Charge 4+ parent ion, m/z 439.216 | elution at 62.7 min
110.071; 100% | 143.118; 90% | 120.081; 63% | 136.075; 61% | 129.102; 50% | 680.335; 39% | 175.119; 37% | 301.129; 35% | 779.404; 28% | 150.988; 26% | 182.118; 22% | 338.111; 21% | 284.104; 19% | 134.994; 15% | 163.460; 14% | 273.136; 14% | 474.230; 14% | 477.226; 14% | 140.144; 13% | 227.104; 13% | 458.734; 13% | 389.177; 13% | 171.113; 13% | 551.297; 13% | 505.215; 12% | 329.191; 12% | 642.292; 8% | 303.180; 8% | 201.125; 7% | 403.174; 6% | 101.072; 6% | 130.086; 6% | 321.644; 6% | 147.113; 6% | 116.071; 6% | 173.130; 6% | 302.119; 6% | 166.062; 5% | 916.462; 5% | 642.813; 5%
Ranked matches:
1) GLYHFGYHVETFQR | 0.99
Modifications: none; Formula: C83H112N22O21; Backbone bonds with an ion: 8 of 13; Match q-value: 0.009; Neutral mass: 1752.835 Da; Residues the ladder does not order: G1-L2, H4-Y7, T11-F12
Identified fragments: [(101.07, "imm(Q)"), (110.07, "imm(H)"), (120.08, "imm(F)"), (136.08, "imm(Y)"), (143.12, "a2"), (171.11, "b2"), (175.12, "y1"), (273.14, "YH-CO internal"), (301.13, "YH internal"), (303.18, "y2"), (458.73, "y7²⁺"), (474.23, "y11³⁺"), (551.30, "y4"), (680.34, "y5"), (779.40, "y6"), (916.46, "y7")]

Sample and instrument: The origin of the sample is Sus scrofa domesticus. Experimental condition: strain: primary endometrial cells; material: extracellular vesicles from cell culture medium; medium: DMEM without fetal bovine serum. Digested with trypsin. Instrument used: Q Exactive.